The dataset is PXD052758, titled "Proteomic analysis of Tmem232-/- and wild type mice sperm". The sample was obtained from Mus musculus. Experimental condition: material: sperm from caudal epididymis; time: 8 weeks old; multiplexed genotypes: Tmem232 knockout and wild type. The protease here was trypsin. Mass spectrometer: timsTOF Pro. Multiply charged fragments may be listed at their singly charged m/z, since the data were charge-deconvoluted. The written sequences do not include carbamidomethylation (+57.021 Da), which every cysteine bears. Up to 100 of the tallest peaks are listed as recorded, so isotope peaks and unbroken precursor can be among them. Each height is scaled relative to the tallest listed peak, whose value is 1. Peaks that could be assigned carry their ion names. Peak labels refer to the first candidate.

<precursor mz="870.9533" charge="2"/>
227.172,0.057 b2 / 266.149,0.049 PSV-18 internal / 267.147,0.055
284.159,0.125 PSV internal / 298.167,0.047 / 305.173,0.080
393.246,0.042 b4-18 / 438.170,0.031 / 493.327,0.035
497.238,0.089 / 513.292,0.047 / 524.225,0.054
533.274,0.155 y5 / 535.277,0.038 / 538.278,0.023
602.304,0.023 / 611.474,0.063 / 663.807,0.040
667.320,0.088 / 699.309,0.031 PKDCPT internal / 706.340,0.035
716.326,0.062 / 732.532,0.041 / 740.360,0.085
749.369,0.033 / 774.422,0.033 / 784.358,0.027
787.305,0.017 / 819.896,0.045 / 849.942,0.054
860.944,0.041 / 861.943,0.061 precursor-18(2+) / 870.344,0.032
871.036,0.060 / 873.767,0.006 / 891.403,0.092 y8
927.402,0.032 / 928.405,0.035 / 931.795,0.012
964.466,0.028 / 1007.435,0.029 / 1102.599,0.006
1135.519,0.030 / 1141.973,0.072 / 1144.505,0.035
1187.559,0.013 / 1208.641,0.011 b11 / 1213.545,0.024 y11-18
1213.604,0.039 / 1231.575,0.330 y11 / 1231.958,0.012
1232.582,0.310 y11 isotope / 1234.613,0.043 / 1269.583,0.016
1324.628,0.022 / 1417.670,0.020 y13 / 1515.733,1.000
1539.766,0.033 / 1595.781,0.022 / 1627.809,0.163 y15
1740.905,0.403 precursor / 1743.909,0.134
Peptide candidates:
#1 ILPSVPKDCPTPMGTK [0.90]
Modifications: only the fixed ones
Formula: C76H129N19O23S2
Calculated monoisotopic mass: 1739.8950 Da
Error: -1.7 ppm
Backbone bonds with an ion: 6 of 15
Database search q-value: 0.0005
Taxon: Mus musculus
Order not fixed by the main ion series: S4-V5, P6-D8, C9-T11, P12-K16